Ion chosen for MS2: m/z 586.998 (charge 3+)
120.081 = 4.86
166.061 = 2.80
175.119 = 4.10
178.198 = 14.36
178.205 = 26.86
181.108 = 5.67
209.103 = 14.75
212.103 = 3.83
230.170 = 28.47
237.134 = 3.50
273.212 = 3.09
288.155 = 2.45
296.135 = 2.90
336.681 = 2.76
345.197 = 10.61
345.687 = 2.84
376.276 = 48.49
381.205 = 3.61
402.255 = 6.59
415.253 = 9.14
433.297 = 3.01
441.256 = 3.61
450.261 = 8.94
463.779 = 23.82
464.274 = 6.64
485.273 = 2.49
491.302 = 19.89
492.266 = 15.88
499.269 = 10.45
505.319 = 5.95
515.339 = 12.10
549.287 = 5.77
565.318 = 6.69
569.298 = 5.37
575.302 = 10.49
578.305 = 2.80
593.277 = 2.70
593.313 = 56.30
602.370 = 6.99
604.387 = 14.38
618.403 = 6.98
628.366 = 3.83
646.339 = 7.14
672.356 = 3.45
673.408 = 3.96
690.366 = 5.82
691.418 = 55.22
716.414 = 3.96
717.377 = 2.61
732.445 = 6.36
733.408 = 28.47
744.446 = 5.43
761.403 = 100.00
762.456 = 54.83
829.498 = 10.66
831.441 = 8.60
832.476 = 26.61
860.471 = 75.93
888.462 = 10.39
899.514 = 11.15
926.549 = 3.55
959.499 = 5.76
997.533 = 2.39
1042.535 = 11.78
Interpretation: (tmt)-DFTPAVHASLDK(tmt), secure
Modifications: a TMT 6/10/11-plex tag on the N-terminus and a TMT 6/10/11-plex tag on K12; Explained intensity: 74%; Bond coverage: 11 of 11; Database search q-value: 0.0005; Specificity: one end was not made by the enzyme
Matched peaks:
120.081 = 4.86 [imm F]
166.061 = 2.80 [unknown]
175.119 = 4.10 [unknown]
178.198 = 14.36 [unknown]
178.205 = 26.86 [unknown]
181.108 = 5.67 [internal HA-CO]
209.103 = 14.75 [internal HA]
212.103 = 3.83 [unknown]
230.170 = 28.47 [tag ion]
237.134 = 3.50 [internal VH]
273.212 = 3.09 [unknown]
288.155 = 2.45 [unknown]
296.135 = 2.90 [internal HAS]
336.681 = 2.76 [unknown]
345.197 = 10.61 [b1]
345.687 = 2.84 [unknown]
376.276 = 48.49 [y1]
381.205 = 3.61 [unknown]
402.255 = 6.59 [unknown]
415.253 = 9.14 [unknown]
433.297 = 3.01 [unknown]
441.256 = 3.61 [y6-H2O++]
450.261 = 8.94 [y6++]
463.779 = 23.82 [unknown]
464.274 = 6.64 [a2]
485.273 = 2.49 [unknown]
491.302 = 19.89 [y2]
492.266 = 15.88 [b2]
499.269 = 10.45 [b7++]
505.319 = 5.95 [unknown]
515.339 = 12.10 [unknown]
549.287 = 5.77 [unknown]
565.318 = 6.69 [a3]
569.298 = 5.37 [b9-H2O++]
575.302 = 10.49 [b3-H2O]
578.305 = 2.80 [b9++]
593.277 = 2.70 [unknown]
593.313 = 56.30 [b3]
602.370 = 6.99 [unknown]
604.387 = 14.38 [y3]
618.403 = 6.98 [unknown]
628.366 = 3.83 [unknown]
646.339 = 7.14 [unknown]
672.356 = 3.45 [b4-H2O]
673.408 = 3.96 [y4-H2O]
690.366 = 5.82 [b4]
691.418 = 55.22 [y4]
716.414 = 3.96 [unknown]
717.377 = 2.61 [unknown]
732.445 = 6.36 [unknown]
733.408 = 28.47 [a5]
744.446 = 5.43 [y5-H2O]
761.403 = 100.00 [b5]
762.456 = 54.83 [y5]
829.498 = 10.66 [unknown]
831.441 = 8.60 [unknown]
832.476 = 26.61 [a6]
860.471 = 75.93 [b6]
888.462 = 10.39 [unknown]
899.514 = 11.15 [y6]
926.549 = 3.55 [unknown]
959.499 = 5.76 [unknown]
997.533 = 2.39 [b7]
1042.535 = 11.78 [unknown]

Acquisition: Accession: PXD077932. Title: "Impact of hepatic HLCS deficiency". Derived from Mus musculus. Recorded for this sample: run type: fraction series; material: liver; genotype: Hlcs floxed; time: 24 h fasted; tmt mix: eGFP-injected control and iCre-injected Hlcs liver knockout; fraction: 5. Protease: trypsin. Instrument and fragmentation method: Orbitrap Fusion Lumos, HCD.